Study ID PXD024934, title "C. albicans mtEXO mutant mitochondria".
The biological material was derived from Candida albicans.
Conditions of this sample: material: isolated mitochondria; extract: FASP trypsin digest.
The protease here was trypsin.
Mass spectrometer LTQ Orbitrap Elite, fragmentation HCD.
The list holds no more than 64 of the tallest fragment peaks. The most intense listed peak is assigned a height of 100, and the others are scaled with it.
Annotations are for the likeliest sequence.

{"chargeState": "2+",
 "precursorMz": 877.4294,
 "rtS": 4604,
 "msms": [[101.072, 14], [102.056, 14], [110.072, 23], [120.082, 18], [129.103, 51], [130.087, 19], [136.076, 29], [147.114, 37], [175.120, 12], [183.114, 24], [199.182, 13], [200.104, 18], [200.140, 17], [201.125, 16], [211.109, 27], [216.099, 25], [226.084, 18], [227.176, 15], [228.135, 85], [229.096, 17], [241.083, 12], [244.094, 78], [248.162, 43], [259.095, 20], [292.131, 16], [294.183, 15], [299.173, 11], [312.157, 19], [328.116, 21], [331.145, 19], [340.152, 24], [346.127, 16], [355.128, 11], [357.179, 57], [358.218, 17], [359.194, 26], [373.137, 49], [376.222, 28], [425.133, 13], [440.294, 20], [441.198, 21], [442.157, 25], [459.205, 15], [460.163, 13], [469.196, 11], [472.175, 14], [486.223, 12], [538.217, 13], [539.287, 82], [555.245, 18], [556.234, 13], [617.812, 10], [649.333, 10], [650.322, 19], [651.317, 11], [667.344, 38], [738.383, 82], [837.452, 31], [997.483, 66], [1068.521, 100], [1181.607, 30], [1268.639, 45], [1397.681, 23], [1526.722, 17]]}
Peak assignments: y(1) 147.114, y(2) 248.162, y(3) 376.222, y(4) 539.287, y(5) 667.344, y(6) 738.383, y(7) 837.452, y(8) 997.483, y(9) 1068.521, y(10) 1181.607, y(11) 1268.639, y(12) 1397.681, y(13) 1526.722, b(2) 228.135, b(3) 357.179, b(4) 486.223, y(1)-H2O 129.103, y(1)-NH3 130.087, y(3)-NH3 359.194, y(5)-H2O 649.333, y(5)-NH3 650.322, b(2)-NH3 211.109, b(3)-NH3 340.152, b(4)-NH3 469.196, b(5)-H2O 555.245, b(5)-NH3 556.234, a(2) 200.140, int. SL-H2O 183.114, int. AQ 200.104, int. SL 201.125, int. NE-CO 216.099, int. NE-H2O 226.084, int. EE-H2O 241.083, int. NE 244.094, int. EE 259.095, int. QY 292.131, int. VAQ 299.173, int. EES-H2O 328.116, int. AC[Carbamidomethyl]V 331.145, int. EES 346.127, int. NEE-H2O 355.128, int. NEE 373.137, int. C[Carbamidomethyl]VAQ 459.205, imm(Q) 101.072, imm(E) 102.056, imm(Y) 136.076
Hits:
1) INEESLAC[Carbamidomethyl]VAQYQTK - firm, 99%
Modified residues: carbamidomethylation on C8
Monoisotopic mass: 1752.8352 Da
Error: +5.1 ppm
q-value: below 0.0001
Source protein: COX assembly mitochondrial protein (CAALFM_C201720CA, Q5ALU3)
Position in protein: 75-89
Species: Candida albicans
Measured neutral mass: 1752.844 Da
Residues whose order the peaks leave open: I1-N2